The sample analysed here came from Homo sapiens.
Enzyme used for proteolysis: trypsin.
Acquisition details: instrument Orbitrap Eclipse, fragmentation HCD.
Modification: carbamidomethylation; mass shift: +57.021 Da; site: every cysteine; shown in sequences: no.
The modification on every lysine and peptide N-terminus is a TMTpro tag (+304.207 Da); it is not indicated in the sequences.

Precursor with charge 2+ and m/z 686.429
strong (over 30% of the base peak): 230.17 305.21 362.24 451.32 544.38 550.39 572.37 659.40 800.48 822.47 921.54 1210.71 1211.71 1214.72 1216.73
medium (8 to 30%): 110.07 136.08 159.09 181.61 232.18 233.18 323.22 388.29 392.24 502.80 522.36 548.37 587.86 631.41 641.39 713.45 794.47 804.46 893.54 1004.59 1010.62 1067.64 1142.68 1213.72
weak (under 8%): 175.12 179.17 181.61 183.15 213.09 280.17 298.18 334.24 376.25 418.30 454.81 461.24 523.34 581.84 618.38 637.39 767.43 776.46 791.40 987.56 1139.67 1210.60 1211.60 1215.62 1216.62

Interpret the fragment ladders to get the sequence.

For the precursor at m/z 686.429 in charge state 2+, the neutral mass is 1370.843 Da.

From the C-terminus, the y series, with water plus one proton (19.018) as its origin:
y1 451.32: +432.30 = K(+304.21)
y2 550.39: +99.07 = V
y3 713.45: +163.06 = Y
y4 800.48: +87.03 = S
y6 1010.62: +210.14 = tentatively L/I + P, order unknown
From: last y ion; to: whole peptide (MH+); difference: 361.23 = G with the terminal +304.21

b ladder as read from the N-terminus, with a proton (1.007) as the base:
b1 362.24: +361.23 = G with the terminal +304.21
b3 572.37: +210.13 = tentatively L/I + P, order unknown
b4 659.40: +87.03 = S
b5 822.47: +163.07 = Y
b6 921.54: +99.07 = V
Final b -> MH+ less water: 432.30 = K(+304.21)

These singly charged ions give only part of the sequence: G[gap 210.13]SYVK.

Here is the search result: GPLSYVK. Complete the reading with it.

210.13: PL, 210.137 by calculation
Total: 1370.842 Da calculated, 1370.843 Da from the precursor.

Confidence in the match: very strong, 98%
Peak annotations:
136.08,imm. Y
280.17,internal PLS-H2O
298.18,internal PLS
305.21,cleaved tag
334.24,a1
362.24,b1
451.32,y1
461.24,internal PLSY
544.38,a3
550.39,y2
572.37,b3
631.41,a4
641.39,b4-H2O
659.40,b4
713.45,y3
794.47,a5
800.48,y4
804.46,b5-H2O
822.47,b5
893.54,a6
921.54,b6
1010.62,y6